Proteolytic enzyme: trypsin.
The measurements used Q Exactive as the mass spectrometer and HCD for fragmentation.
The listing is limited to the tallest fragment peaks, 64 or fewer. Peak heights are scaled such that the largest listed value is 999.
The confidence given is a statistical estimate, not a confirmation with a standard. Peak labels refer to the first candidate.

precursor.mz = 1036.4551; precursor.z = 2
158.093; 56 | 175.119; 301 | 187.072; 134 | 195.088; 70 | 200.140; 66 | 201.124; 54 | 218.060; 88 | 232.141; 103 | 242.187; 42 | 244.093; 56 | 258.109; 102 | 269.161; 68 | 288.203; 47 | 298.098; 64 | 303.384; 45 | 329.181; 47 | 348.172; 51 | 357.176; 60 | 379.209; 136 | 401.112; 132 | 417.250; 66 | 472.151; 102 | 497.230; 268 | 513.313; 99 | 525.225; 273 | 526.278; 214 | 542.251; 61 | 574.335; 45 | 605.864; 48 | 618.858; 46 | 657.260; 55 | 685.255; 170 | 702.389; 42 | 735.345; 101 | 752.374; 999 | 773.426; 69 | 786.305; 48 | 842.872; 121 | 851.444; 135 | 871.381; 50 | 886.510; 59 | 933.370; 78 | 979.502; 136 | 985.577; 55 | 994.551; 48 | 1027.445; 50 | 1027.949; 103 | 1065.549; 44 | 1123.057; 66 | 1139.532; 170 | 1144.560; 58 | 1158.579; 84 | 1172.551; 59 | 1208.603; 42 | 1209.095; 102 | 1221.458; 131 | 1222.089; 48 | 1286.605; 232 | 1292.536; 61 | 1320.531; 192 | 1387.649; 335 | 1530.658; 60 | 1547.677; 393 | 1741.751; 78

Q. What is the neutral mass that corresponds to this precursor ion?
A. 2070.896 Da, the result of (m/z minus 1.00728) times 2.

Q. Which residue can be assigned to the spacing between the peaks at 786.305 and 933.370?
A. The gap equals 147.065 and corresponds to phenylalanine (F), which has a residue mass of 147.068.

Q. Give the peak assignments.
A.
158.09,y1-NH3
175.12,y1
195.09,internal-GH
218.06,b2
232.14,y2
298.10,internal-HC(+57.02)
379.21,y3
497.23,a5
525.23,b5
526.28,y4
657.26,a6
685.26,b6
735.35,y6-NH3
752.37,y6
786.31,b7
842.87,y13++
851.44,y7
871.38,y14++
933.37,b8
979.50,y8
1027.45,prec-H2O++
1027.95,prec-H2O++ isotope
1139.53,y9
1221.46,b10
1286.61,y10
1292.54,a11
1320.53,b11
1387.65,y11
1530.66,y12-NH3
1547.68,y12
1741.75,y14

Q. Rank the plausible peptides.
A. GC(+57.02)LGHC(+57.02)TFC(+57.02)QVPEFFGR [99%]

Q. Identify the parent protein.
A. B12-binding domain/radical SAM domain protein (HNP85_001062, A0A8T4CKY1), residues 166 to 182 (shared; other genes: 12).